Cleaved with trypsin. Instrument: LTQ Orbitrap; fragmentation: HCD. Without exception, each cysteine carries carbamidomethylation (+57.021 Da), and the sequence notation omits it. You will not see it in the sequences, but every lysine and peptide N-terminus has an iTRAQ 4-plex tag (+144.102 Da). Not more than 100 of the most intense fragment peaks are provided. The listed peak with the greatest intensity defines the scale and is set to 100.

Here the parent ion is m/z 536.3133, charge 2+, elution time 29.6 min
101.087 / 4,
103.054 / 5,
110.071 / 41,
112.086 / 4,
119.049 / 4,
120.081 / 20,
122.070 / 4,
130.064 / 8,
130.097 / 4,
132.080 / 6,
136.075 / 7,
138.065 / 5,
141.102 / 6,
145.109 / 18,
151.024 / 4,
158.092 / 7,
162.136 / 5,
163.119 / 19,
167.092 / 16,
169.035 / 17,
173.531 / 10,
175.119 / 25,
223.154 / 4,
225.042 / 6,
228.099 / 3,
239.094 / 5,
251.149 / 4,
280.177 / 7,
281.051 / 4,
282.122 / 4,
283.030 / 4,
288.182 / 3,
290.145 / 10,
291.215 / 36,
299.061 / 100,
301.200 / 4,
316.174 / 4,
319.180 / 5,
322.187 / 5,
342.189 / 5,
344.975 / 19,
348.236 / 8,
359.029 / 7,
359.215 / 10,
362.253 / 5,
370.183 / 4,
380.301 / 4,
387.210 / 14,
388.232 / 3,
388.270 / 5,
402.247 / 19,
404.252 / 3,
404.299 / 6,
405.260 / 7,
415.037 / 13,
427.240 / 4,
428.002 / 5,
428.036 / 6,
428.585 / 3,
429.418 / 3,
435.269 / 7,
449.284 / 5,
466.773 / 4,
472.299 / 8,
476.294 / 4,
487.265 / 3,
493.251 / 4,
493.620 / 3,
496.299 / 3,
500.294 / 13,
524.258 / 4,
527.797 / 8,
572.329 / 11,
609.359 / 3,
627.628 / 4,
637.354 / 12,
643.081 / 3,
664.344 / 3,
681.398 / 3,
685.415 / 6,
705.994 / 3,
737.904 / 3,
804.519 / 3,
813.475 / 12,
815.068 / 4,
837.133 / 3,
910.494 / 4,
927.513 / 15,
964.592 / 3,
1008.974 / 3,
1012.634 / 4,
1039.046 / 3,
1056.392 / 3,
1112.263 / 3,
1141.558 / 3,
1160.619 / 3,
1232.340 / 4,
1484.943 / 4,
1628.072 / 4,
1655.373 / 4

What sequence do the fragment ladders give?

Precursor at m/z 536.3133 and 2+, hence neutral mass 1070.612 Da.

The y ions, taken from the C-terminus, build up from water plus a proton (19.018):
y1 175.119: +156.101 = R
y2 322.187: +147.068 = F
y3 435.269: +113.082 = L/I
y4 572.329: +137.060 = H
y5 685.415: +113.086 = L/I
y ion 813.475: +128.060 = possibly Q, or A + G (order not shown)
Spacing between the final y ion and MH+: 258.14 = N with the terminal +144.10

b-ion series, N-terminus onward, starting at 1.007 (a proton):
b2 316.174: +315.167 = possibly G + N, after taking off the terminal +144.10 (order not shown)
b3 387.210: +71.036 = A
b4 500.294: +113.084 = L/I
b5 637.354: +137.060 = H
Subtract the last b ion from the whole peptide (MH+, less water): 416.25 = a gap that this step does not resolve

The complement of y 813.475 lies 57.02 from b 316.174: G

The peptide comes out as NGAIHIFR, calculated mass 1070.611 Da. The ladders do not distinguish L from I.

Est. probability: 0.99
Assignments:
immonium H: 110.071
y1: 175.119
immonium F: 120.081
tag ion: 145.109
b3: 387.210
b4: 500.294
y7: 813.475
b5: 637.354
y4: 572.329
a3: 359.215
a4: 472.299
p-NH3^2+: 527.797
y3: 435.269
y1-NH3: 158.092
y5: 685.415
b5^2+: 319.180
y2: 322.187
b2: 316.174
immonium R-NH3: 112.086
b3-NH3: 370.183
a5: 609.359
a2: 288.182